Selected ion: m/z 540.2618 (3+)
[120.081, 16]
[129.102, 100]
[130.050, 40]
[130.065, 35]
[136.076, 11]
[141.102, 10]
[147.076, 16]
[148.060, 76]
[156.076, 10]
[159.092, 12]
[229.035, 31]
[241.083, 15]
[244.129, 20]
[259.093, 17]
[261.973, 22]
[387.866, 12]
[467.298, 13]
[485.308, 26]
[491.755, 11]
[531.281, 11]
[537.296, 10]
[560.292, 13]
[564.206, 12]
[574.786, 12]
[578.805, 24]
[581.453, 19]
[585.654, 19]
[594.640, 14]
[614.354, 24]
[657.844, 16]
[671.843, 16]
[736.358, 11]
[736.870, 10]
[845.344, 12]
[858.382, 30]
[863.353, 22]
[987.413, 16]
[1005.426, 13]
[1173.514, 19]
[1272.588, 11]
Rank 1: KAVSVEAAERDWEE
Estimated confidence: 90%
Could also be: none close
Precursor error: +0.1 ppm; Share of listed intensity explained: 40%; Backbone bonds with an ion: 6 of 13; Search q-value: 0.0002; Protein's organism: Homo sapiens; Measured neutral mass: 1617.764 Da; Order taken from the database: K1-V5, E9-D11
Annotation:
[120.081, 16] unknown
[129.102, 100] unknown
[130.050, 40] y1-H2O
[130.065, 35] unknown
[136.076, 11] unknown
[141.102, 10] b3-H2O^2
[147.076, 16] unknown
[148.060, 76] y1
[156.076, 10] unknown
[159.092, 12] imm W
[229.035, 31] unknown
[241.083, 15] unknown
[244.129, 20] unknown
[259.093, 17] y2-H2O
[261.973, 22] unknown
[387.866, 12] unknown
[467.298, 13] b5-H2O
[485.308, 26] b5
[491.755, 11] unknown
[531.281, 11] unknown
[537.296, 10] unknown
[560.292, 13] unknown
[564.206, 12] unknown
[574.786, 12] unknown
[578.805, 24] b11^2
[581.453, 19] unknown
[585.654, 19] unknown
[594.640, 14] unknown
[614.354, 24] b6
[657.844, 16] unknown
[671.843, 16] b12^2
[736.358, 11] b13^2
[736.870, 10] unknown
[845.344, 12] y6-H2O
[858.382, 30] unknown
[863.353, 22] y6
[987.413, 16] y8-H2O
[1005.426, 13] y8
[1173.514, 19] unknown
[1272.588, 11] unknown

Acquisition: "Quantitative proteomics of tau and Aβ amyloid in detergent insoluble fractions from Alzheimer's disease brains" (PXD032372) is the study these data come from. The sample is from Homo sapiens. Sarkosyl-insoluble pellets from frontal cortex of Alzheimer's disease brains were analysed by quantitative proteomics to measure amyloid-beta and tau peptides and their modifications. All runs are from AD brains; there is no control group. Sample conditions: material: frontal cortex; clinical group: Alzheimer's disease. The enzyme used for digestion was Lys-N. Acquisition: HCD on Orbitrap Eclipse.